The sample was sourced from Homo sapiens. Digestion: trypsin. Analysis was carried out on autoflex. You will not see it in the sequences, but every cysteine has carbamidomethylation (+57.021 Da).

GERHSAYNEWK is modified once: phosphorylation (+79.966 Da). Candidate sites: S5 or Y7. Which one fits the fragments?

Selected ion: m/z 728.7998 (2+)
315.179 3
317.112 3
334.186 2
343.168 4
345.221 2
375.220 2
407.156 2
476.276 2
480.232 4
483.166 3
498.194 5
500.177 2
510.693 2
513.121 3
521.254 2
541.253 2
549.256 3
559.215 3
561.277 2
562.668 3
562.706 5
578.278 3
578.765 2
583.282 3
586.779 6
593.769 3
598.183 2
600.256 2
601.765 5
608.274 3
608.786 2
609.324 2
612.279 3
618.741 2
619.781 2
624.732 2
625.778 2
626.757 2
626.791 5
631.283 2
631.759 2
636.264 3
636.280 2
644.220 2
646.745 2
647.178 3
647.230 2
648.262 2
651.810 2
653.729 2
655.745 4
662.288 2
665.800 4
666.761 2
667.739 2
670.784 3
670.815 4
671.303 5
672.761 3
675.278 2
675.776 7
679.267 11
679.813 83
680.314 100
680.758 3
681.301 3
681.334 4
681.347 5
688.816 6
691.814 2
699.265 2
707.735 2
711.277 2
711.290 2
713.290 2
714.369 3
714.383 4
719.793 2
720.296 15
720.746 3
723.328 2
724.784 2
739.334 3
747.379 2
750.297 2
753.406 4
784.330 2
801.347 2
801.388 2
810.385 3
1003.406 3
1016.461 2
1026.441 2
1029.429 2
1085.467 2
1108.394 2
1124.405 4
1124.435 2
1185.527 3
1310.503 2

The site is S5: GERHS[+79.9663]AYNEWK. On the basis of y5 at 739.334 and y6 at 810.385, the site that fits is S5, not Y7.

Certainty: secure
Fragment ions:
| m/z | ion |
|---|---|
| 739.334 | y5 |
| 810.385 | y6 +A |
| 343.168 | b3 +GER |
| 480.232 | b4 +H |
| 647.230 | b5 +S[+79.9663] |
| 498.194 | b8²⁺ +AYN |
| 1124.405 | b9 +E |
| 562.706 | b9²⁺ |
| 1310.503 | b10 +W |
| 655.745 | b10²⁺ |
| 1016.461 | y8-H3PO4 |
| 586.779 | y9-H3PO4²⁺ |
| 626.757 | y9-H2O²⁺ |
| 549.256 | b5-H3PO4 |
| 1026.441 | b9-H3PO4 |
| 646.745 | b10-H2O²⁺ |
| 315.179 | a3 |
| 679.813 | p-H3PO4²⁺ |
| 719.793 | p-H2O²⁺ |
| 720.296 | p-NH3²⁺ |
| 407.156 | int(YNE) |
| 680.314 | p-H3PO4²⁺ iso1 |